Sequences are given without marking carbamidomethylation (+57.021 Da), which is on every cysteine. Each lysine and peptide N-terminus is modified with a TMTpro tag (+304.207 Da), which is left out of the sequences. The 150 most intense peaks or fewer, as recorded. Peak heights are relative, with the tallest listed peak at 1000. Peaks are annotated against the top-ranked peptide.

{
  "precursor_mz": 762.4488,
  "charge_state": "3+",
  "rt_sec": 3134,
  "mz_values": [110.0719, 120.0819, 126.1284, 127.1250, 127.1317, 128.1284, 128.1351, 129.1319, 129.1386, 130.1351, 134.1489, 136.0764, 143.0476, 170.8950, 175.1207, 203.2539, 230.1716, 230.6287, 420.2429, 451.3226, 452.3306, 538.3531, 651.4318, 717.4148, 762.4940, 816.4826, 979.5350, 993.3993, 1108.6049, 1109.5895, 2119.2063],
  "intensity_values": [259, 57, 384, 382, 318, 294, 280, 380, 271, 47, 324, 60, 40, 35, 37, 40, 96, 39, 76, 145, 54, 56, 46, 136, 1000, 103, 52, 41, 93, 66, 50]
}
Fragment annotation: y1 +K = 451.3226; y2 +S = 538.3531; y3 +L = 651.4318; b1 +D = 420.2429; b4 +PSL = 717.4148; b5 +V = 816.4826; b6 +Y = 979.5350; imm. H = 110.0719; imm. Y = 136.0764; reporter = 126.1284; reporter = 127.1250; reporter = 127.1317; reporter = 128.1284; reporter = 128.1351; reporter = 129.1319; reporter = 129.1386; reporter = 130.1351; reporter = 134.1489; y1 isotope = 452.3306
Likeliest peptide: DPSLVYEHLLYLSK
Conf.: 90%
Chemical formula: C95[13C]14H171N19[15N]4O29 | Theoretical neutral mass: 2284.2964 Da | Error: +12.3 ppm | Bond coverage: 7 of 13 | Protein match: Sperm-associated antigen 1 (Spag1, Q80ZX8) | Residues: 840-853 | Species: Mus musculus | Measured neutral mass: 2284.325 Da | Residues whose order the peaks leave open: P2-L4, E7-Y11

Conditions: The sample derives from Mus musculus. Recorded for this sample: material: medial prefrontal cortex. Digestion was done with trypsin. Acquired on Orbitrap Fusion Lumos.